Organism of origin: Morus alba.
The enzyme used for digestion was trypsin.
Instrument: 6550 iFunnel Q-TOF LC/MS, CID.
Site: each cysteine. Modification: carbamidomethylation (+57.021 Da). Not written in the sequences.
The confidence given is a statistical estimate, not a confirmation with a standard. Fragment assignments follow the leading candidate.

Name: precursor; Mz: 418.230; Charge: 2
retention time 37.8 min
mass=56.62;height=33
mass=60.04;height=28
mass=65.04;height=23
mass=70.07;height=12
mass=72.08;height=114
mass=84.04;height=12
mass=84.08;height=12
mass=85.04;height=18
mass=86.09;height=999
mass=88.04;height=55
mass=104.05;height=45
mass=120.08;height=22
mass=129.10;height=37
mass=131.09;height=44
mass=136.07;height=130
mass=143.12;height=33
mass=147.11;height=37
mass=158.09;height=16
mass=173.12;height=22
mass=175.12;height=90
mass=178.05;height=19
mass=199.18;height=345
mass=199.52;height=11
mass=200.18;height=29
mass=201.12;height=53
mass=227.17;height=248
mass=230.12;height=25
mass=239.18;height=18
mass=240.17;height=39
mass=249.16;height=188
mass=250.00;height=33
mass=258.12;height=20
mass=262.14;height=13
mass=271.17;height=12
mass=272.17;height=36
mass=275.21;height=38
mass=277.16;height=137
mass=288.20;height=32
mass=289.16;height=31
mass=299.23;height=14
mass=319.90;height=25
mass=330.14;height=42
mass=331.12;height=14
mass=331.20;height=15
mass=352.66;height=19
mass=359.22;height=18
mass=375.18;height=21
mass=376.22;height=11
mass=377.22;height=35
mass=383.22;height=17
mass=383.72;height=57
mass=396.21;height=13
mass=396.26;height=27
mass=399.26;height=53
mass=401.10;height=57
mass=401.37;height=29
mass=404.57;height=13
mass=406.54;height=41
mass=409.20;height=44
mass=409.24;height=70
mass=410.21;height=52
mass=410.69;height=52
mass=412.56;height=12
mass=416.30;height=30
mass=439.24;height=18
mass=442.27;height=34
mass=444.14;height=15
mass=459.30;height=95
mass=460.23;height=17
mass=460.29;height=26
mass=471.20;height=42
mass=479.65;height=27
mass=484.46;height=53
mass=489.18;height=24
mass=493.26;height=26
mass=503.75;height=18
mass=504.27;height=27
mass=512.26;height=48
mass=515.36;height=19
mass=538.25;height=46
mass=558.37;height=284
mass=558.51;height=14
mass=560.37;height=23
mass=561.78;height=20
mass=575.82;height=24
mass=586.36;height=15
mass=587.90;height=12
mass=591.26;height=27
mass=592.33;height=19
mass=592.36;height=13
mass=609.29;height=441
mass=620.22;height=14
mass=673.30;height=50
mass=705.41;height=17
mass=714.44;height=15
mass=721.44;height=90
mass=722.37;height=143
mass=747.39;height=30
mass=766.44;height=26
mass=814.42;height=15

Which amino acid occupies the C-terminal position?
Residue: lysine (K).

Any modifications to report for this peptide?
No, there is none to report.

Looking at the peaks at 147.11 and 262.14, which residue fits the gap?
It works out to 115.03, which fits aspartate (D) (residue mass 115.03).

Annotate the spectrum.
[(147.11, "y1"), (262.14, "y2"), (409.20, "y3"), (538.25, "y4"), (609.29, "y5"), (722.37, "y6"), (227.17, "b2"), (129.10, "y1-18"), (409.24, "b4-18"), (199.18, "a2"), (84.04, "imm E-18"), (84.08, "imm K-17"), (86.09, "imm L/I"), (120.08, "imm F")]

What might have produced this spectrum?
LLAEFDK - confident, 99%